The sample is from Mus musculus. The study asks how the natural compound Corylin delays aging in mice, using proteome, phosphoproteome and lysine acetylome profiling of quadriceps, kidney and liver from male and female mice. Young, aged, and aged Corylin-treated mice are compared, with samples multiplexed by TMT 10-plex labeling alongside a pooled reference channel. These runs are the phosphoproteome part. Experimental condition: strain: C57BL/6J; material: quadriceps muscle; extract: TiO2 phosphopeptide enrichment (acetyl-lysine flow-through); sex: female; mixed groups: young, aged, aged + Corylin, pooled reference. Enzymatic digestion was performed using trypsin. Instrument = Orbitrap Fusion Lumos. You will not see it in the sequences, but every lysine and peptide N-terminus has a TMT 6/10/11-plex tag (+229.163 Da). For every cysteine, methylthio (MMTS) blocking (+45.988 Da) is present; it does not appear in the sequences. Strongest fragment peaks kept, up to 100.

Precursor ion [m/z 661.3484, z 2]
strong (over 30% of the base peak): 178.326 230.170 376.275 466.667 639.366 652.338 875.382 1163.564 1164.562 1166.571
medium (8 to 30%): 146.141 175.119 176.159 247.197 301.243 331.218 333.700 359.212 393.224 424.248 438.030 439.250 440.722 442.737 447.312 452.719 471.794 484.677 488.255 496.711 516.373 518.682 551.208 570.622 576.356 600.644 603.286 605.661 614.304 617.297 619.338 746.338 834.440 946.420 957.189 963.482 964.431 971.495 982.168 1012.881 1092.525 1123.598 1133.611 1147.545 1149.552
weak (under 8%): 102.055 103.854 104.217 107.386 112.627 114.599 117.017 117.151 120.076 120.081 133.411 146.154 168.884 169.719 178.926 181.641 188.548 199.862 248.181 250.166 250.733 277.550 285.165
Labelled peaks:
* 376.275 = y1
* 576.356 = y3
* 834.440 = y5
* 963.482 = y6
* 359.212 = b1
* 488.255 = b2
* 617.297 = b3
* 746.338 = b4
* 946.420 = b6
* 331.218 = a1
* 652.338 = prec-H2O++
* 102.055 = Imm-E
* 230.170 = intact tag
Matches: {"EEEEAEK": "more likely than not, 70%", "EEEEEAK": "less likely, 20%"}
The peaks leave doubt about the order of one residue pair.
Precursor neutral mass: 1320.682 Da